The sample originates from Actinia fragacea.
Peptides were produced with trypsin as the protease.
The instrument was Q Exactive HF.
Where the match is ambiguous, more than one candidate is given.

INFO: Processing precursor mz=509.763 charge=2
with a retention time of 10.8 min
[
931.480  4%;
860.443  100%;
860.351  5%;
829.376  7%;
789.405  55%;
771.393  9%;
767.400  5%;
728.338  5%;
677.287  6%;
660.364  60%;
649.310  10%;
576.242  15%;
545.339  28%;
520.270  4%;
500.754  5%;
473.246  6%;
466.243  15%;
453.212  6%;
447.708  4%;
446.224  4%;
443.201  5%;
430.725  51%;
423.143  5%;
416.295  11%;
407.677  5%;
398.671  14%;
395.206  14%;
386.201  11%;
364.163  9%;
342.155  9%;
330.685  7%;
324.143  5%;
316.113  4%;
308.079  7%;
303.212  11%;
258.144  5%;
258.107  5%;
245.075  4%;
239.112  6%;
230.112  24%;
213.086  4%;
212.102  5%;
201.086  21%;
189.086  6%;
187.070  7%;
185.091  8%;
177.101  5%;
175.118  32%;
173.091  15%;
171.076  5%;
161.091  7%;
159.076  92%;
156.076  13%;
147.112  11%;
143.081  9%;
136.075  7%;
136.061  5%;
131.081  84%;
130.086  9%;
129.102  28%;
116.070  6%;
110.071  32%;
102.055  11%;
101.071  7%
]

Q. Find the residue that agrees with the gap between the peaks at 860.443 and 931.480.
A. It works out to 71.037, which fits alanine (A) (residue mass 71.037).

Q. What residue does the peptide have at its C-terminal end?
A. That is arginine (R).

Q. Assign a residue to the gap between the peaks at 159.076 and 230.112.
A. Peak-to-peak difference 71.036; matches alanine (A), residue mass 71.037.

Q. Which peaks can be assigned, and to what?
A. immonium E (102.055) | a2 (131.081) | internal-AA (143.081) | b2 (159.076) | internal-AE-CO (173.091) | y1 (175.118) | internal-AE (201.086) | b3-H2O (212.102) | b3 (230.112) | internal-ED (245.075) | y2 (303.212) | internal-AED (316.113) | y5^2 (330.685) | y6-H2O^2 (386.201) | y6^2 (395.206) | y3 (416.295) | y7^2 (430.725) | y8^2 (466.243) | precursor-H2O^2 (500.754) | y4 (545.339) | y5 (660.364) | y6-H2O (771.393) | y6 (789.405) | y7 (860.443) | y8 (931.480)

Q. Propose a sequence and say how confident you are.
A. {"SAAEDELKR": 0.99}